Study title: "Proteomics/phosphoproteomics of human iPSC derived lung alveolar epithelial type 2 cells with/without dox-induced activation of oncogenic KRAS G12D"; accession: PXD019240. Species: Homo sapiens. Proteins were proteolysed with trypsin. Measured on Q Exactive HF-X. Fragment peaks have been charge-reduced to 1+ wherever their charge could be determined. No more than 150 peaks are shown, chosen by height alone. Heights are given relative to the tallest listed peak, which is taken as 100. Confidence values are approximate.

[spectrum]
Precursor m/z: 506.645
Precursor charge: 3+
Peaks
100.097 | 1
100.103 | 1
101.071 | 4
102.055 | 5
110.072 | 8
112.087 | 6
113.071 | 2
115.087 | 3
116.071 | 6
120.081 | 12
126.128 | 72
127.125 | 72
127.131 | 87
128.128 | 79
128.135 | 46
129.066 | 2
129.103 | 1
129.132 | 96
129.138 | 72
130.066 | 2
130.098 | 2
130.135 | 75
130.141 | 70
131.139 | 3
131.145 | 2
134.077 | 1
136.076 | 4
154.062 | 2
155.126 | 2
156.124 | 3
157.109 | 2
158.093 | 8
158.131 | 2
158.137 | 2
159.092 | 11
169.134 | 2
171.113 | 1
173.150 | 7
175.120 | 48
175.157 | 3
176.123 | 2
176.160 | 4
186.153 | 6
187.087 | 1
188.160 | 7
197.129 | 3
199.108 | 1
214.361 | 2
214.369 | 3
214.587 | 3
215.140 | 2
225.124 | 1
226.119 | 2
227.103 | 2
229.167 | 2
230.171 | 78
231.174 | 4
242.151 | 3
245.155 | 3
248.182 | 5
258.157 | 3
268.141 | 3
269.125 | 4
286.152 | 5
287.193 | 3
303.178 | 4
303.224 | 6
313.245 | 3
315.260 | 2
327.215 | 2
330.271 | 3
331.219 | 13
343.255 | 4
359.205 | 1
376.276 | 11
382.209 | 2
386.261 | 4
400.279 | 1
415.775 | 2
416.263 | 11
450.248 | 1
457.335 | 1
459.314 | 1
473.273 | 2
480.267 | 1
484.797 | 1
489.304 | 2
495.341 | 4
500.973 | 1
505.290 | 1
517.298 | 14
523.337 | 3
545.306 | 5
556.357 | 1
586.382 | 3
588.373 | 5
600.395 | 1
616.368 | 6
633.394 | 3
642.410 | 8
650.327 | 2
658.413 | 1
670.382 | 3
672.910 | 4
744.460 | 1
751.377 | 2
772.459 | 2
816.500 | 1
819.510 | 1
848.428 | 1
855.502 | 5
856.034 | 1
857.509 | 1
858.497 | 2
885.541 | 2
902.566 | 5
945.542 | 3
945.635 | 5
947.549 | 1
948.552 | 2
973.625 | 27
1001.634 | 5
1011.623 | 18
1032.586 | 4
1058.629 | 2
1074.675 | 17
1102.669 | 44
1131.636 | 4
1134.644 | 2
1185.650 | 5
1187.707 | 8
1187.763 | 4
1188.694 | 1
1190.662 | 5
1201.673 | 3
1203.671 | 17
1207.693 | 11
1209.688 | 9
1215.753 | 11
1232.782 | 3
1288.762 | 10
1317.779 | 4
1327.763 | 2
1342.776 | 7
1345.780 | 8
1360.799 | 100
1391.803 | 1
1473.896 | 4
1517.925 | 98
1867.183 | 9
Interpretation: [TMT6plex]-TWVK[TMT6plex]ELQR
Conf.: very high, 99%
Modifications: a TMT 6/10/11-plex tag on the N-terminus and a TMT 6/10/11-plex tag on K4
Molecular formula: C64[13C]8H118N16[15N]2O17
Calculated monoisotopic mass: 1516.9131 Da
Explained intensity: 72%
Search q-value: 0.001
Organism: Homo sapiens
Order not fixed by the main ion series: none
Identified fragments: 101.07 [imm. Q], 102.06 [imm. E], 112.09 [imm. R-NH3], 126.13 [tag reporter], 127.13 [tag reporter], 127.13 [tag reporter], 128.13 [tag reporter], 128.14 [tag reporter], 129.13 [tag reporter], 129.14 [tag reporter], 130.14 [tag reporter], 130.14 [tag reporter], 131.14 [tag reporter], 131.15 [tag reporter], 157.11 [y1-H2O], 158.09 [y1-NH3], 159.09 [imm. W], 175.12 [y1], 176.12 [y1 iso1], 230.17 [intact tag], 231.17 [intact tag iso1], 286.15 [y2-NH3], 303.18 [y2], 303.22 [a1], 331.22 [b1], 416.26 [y3], 489.30 [a2], 500.97 [precursor-NH3^3+], 517.30 [b2], 545.31 [y4], 586.38 [VK[TMT6plex]E internal], 588.37 [a3], 600.40 [K[TMT6plex]EL internal], 616.37 [b3], 772.46 [WVK[TMT6plex]E internal], 885.54 [y5-NH3], 902.57 [y5], 945.64 [a4], 973.63 [b4], 1001.63 [y6], 1074.68 [a5], 1102.67 [b5], 1187.71 [y7], 1187.76 [a6], 1215.75 [b6], 1517.93 [precursor]